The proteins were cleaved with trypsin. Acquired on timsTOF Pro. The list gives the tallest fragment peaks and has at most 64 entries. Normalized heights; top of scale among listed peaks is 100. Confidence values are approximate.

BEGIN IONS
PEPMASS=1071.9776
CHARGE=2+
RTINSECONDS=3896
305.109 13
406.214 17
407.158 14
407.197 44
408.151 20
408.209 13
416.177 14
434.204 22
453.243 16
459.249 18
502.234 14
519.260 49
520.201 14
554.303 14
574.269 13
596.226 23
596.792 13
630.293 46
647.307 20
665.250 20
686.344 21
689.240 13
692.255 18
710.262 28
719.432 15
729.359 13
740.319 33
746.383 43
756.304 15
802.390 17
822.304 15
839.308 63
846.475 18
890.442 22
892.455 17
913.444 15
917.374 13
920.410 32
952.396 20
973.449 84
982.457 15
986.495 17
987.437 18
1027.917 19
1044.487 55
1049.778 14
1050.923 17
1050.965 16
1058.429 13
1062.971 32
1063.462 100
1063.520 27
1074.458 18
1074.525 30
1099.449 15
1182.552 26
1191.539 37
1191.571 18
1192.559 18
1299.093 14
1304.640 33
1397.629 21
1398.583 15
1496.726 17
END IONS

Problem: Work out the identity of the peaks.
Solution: 459.249 y3 +HFR, 574.269 y4 +D, 802.390 y6 +ID, 973.449 y8 +GN, 1044.487 y9 +A, 1191.539 y10 +F, 1304.640 y11 +I, 920.410 y15(2+), 596.226 b5, 710.262 b6 +N, 839.308 b7 +E, 952.396 b8 +I, 1099.449 b9 +F, 692.255 b6-H2O, 1062.971 precursor-H2O(2+), 1063.462 precursor-NH3(2+), 407.158 internal EYN

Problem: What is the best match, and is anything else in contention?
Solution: TSDEYNEIFAGNIDDHFR, 0.99

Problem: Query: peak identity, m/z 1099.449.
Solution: Assignment for m/z 1099.449: b9, i.e. the first 9 residues (TSDEYNEIF), charge 1+.